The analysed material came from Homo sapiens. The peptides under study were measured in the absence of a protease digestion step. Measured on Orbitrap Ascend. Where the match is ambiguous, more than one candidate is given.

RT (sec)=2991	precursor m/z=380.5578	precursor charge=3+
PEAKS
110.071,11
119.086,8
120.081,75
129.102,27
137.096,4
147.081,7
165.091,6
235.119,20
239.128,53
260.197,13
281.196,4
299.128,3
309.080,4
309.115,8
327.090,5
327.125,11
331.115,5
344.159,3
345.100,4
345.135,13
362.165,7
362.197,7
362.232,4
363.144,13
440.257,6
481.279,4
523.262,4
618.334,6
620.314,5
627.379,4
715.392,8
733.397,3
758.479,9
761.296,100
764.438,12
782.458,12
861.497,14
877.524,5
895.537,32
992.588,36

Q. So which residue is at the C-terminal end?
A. Leucine or isoleucine [L/I].

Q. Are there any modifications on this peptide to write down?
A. No, there is none to report.

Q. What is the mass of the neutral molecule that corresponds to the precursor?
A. 1138.652 Da, i.e. (m/z − 1.00728) × 3.

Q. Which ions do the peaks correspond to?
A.
| m/z | ion |
|---|---|
| 110.071 | imm(H) |
| 120.081 | imm(F) |
| 260.197 | y2 |
| 523.262 | int(HEQK) |
| 620.314 | int(PHEQK) |
| 733.397 | int(PHEQKI) |
| 758.479 | y6 |
| 877.524 | y7-H2O |
| 895.537 | y7 |
| 992.588 | y8 |

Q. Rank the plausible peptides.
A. FPHEQKIKL [confident]